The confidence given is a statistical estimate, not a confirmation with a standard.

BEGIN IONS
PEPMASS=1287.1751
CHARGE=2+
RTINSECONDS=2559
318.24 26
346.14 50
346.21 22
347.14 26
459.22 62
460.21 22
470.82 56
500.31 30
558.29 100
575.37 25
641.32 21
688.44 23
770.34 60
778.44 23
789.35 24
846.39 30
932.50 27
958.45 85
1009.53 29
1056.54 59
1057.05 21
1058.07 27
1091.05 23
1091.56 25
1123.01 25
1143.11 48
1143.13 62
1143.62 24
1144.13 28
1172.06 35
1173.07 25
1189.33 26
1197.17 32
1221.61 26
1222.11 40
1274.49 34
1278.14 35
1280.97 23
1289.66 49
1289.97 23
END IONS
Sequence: (+42.01)-MDGIVTEVAVGVKRGSDELLSGSVL
Match confidence: firm, 99%
Next best: none
Modifications: acetylation on the N-terminus
Molecular formula: C110H189N29O39S
Calculated mass: 2572.3418 Da
Share of listed intensity explained: 52%
From protein: Polypyrimidine tract-binding protein 2 (PTBP2, Q9UKA9)
Protein's organism: Homo sapiens
Precursor neutral mass: 2572.336 Da
Order not fixed by the main ion series: M1-D2, T6-A9, V10-S16, D17-E18, S21-G22
Assigned peaks: 318.24: y3, 575.37: y6, 688.44: y7, 932.50: y9, 1058.07: y21++, 1143.13: y23++, 346.14: b3, 459.22: b4, 558.29: b5, 958.45: b9, 1056.54: b20++, 1172.06: b23++, 1221.61: b24++, 641.32: b6-H2O, 770.34: b7-H2O, 1278.14: precursor-H2O++, 460.21: b4 13C

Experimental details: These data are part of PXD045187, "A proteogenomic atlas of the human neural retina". In terms of species, the sample is from Homo sapiens. Recorded for this sample: material: neural retina; clinical group: healthy (no visual impairment). Digestion protease: chymotrypsin. MS used: timsTOF Pro 2. The fragment scans are low resolution (about ±0.5 m/z).